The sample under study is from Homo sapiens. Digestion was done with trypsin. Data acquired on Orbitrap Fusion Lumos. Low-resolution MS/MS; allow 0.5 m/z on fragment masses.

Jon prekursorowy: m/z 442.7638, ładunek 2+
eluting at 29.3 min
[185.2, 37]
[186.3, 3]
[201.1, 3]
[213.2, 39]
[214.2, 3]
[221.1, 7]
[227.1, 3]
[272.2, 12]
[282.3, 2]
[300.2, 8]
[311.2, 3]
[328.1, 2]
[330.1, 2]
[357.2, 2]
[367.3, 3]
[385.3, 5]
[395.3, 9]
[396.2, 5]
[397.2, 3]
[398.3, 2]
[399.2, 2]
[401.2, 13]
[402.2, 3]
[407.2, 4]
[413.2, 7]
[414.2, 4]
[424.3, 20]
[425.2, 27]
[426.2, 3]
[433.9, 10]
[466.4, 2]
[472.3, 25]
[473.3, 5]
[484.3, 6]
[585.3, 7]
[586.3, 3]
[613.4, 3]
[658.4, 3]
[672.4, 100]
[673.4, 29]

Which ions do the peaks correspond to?
- y3 +EPR, 401.2
- y4 +A, 472.3
- y6 +SL, 672.4
- b2 +VI, 213.2
- b3 +S, 300.2
- b5 +LA, 484.3
- b6 +E, 613.4
- b3-H2O, 282.3
- b4-H2O, 395.3
- b5-H2O, 466.4
- a2, 185.2
- a4, 385.3
- y2 or a3, 272.2
- prec-H2O++, 433.9
- y3 isotope, 402.2
- y4 isotope, 473.3
- y6 isotope, 673.4

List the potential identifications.
VISLAEPR
Posterior probability: 99%

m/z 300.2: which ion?
Ion b3 is the peak at m/z 300.2: the first 3 residues (VIS), charge 1+.

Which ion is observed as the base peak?
The peak at m/z 672.4 is y6: the last 6 residues (SLAEPR), charge 1+.

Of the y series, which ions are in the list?
y3, y4 and y6.

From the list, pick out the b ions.
b2, b3, b5 and b6.